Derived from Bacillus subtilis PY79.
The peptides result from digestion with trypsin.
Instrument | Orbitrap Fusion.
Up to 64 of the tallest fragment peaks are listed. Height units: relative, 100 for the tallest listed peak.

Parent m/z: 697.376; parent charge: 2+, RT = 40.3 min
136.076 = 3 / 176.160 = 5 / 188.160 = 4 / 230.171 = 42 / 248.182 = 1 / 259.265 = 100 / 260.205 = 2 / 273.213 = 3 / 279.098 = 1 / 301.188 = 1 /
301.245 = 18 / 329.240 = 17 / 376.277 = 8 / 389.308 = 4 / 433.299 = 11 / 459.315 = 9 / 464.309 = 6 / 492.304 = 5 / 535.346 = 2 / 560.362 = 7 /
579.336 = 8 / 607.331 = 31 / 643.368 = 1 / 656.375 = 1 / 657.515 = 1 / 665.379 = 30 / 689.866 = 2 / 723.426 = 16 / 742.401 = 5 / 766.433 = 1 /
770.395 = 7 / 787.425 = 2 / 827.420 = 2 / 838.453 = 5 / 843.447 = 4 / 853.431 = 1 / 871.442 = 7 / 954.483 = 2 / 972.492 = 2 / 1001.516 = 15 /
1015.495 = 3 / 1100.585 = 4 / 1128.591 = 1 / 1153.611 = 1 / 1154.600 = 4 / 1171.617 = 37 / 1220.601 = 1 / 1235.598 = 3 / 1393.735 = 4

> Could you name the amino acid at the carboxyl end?
Lysine, written K.

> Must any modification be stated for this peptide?
Yes. The peptide carries the following: a TMT 6/10/11-plex tag on the N-terminus, oxidation on M6 and a TMT 6/10/11-plex tag on K7.

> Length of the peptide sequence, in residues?
Length: 7 residues.

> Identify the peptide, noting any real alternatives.
[+229.1629]-VYDYTM[+15.9949]K[+229.1629]
Match confidence: 0.99
Other possibilities: none close

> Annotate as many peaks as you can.
136.08 is imm Y, 230.17 is whole tag, 301.25 is a1, 329.24 is b1, 376.28 is y1, 459.32 is y2-CH4SO, 464.31 is a2, 492.30 is b2, 560.36 is y3-CH4SO, 579.34 is a3, 607.33 is b3, 665.38 is p-CH4SO++, 723.43 is y4-CH4SO, 742.40 is a4, 770.40 is b4, 787.43 is y4, 838.45 is y5-CH4SO, 843.45 is a5, 853.43 is b5-H2O, 871.44 is b5, 954.48 is b6-CH4SO, 1001.52 is y6-CH4SO

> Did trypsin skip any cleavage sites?
None.

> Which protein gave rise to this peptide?
Bifunctional malic/malolactic enzyme (ytsJ, O34962), residues 54 to 60.

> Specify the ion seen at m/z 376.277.
The m/z 376.277 peak is y1, meaning the last residue (K), charge 1+.

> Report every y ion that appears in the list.
y1 and y4.